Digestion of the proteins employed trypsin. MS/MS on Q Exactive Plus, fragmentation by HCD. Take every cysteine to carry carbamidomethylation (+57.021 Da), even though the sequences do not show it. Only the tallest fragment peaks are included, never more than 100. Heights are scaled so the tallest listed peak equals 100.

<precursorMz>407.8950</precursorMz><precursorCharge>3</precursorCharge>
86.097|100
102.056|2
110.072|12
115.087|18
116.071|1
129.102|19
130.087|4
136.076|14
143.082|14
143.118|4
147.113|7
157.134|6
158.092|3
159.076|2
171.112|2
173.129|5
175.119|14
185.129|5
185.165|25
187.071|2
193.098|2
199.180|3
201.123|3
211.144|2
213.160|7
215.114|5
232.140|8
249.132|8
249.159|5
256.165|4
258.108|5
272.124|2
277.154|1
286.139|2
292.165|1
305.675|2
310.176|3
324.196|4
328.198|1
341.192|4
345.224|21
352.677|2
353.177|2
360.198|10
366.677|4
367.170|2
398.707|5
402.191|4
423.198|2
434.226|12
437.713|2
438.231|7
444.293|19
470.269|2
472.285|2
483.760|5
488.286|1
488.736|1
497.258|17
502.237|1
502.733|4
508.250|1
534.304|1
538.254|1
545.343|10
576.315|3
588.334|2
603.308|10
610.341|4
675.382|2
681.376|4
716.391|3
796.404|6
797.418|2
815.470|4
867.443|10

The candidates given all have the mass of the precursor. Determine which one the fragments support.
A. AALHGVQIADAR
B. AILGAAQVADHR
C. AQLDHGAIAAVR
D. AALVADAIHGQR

Option D.

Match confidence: 99%
Matched peaks:
  86.097 immonium L/I
  185.165 internal LV-CO
  115.087 a2
  497.258 y4
  143.082 b2
  175.119 y1
  110.072 immonium H
  434.226 y8^2
  360.198 y3
  867.443 y8
  249.132 y4^2
  213.160 internal LV
  157.134 internal AL-CO
  796.404 y7
  258.108 internal ADA
  483.760 y9^2
  185.129 internal AL
  398.707 y7^2
  610.341 y5
  681.376 y6
  143.118 internal VA-CO
  256.165 b3
  341.192 y6^2
  158.092 y1-NH3
  171.112 internal VA
  286.139 internal VAD
  187.071 internal AD
  305.675 y5^2
  159.076 internal AD-CO
Another precursor seems to contribute: LYKGNVTVIGR (3+), giving y2 232.140, b2 277.154, y3 345.224, y4 444.293, y5 545.343, b5 576.315, b6 675.382, y8 815.470